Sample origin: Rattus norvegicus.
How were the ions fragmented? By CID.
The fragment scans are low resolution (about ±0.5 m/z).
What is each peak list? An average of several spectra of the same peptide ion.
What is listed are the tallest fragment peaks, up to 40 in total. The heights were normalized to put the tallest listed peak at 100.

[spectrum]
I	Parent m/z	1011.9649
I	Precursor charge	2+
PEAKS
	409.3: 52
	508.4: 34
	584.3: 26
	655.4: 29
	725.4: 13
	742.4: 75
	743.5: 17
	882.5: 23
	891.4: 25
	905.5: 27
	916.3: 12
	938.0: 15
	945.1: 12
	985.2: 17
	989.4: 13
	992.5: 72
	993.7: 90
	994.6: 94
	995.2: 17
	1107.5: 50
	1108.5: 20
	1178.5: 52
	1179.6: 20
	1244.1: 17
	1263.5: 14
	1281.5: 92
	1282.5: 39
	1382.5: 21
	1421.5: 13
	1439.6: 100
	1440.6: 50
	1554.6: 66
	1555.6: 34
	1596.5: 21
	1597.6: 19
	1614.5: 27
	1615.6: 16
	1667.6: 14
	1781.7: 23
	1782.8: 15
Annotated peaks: y13 (1439.6); y11 (1281.5); y6 or b7 (742.4); y8 (992.5); y14 (1554.6); y10 (1178.5); y3 (409.3); y13 isotope (1440.6); y9 (1107.5); y11 isotope (1282.5); y14 isotope (1555.6); y4 (508.4); y5 (655.4); y7 (905.5); b5 (584.3); y16++ (891.4); y16 (1781.7); y16-H2O++ (882.5); y12 (1382.5); y9 isotope (1108.5); y10 isotope (1179.6); y16 isotope (1782.8); y15 (1667.6); b12-H2O or y11-H2O (1263.5); y6-NH3 or b7-NH3 (725.4); b9 (916.3)
Possible peptides:
* LQNLDGTCADSYSFVFSR	0.99
Chemical formula: C88H131N23O30S; Explained intensity: 72%; From protein: Retinol-binding protein 4 (Rbp4, P04916); Position in protein: 140-157